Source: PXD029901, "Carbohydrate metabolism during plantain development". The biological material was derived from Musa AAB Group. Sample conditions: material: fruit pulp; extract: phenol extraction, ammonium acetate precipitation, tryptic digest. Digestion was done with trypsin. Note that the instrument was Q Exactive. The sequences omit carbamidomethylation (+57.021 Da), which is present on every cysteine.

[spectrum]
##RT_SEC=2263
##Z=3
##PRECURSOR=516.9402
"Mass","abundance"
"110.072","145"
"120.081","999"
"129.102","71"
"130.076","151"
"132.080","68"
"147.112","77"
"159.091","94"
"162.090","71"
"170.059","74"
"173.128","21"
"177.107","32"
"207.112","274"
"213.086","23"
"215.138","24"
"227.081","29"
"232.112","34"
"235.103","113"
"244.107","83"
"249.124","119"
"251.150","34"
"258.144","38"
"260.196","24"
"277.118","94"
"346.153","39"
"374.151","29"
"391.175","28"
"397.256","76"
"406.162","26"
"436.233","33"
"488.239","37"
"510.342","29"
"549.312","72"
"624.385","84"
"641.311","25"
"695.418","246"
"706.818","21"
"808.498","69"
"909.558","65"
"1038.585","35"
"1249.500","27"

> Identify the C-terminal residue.
Lysine, written K.

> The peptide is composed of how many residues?
Number of residues: 13.

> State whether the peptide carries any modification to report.
The answer is no.

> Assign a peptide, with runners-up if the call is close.
FSFEETIANLHLK
Probability: 99%
Also possible: none

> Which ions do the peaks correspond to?
110.07 = Imm-H; 120.08 = Imm-F; 129.10 = y1-18; 147.11 = y1; 207.11 = a2; 215.14 = int TI; 249.12 = int FE-28; 251.15 = int LH; 260.20 = y2; 277.12 = int FE; 397.26 = y3; 406.16 = int FEE; 436.23 = int ANLH; 510.34 = y4; 624.39 = y5; 695.42 = y6; 808.50 = y7; 909.56 = y8; 1038.59 = y9

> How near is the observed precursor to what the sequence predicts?
Since the calculated m/z is 516.9401, the error works out to +0.2 ppm.

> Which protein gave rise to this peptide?
(wild Malaysian banana) hypothetical protein (GSMUA_309430.1, A0A8D7FGB0, Musa acuminata), residues 192 to 204 (other genes whose proteins hold it: 1).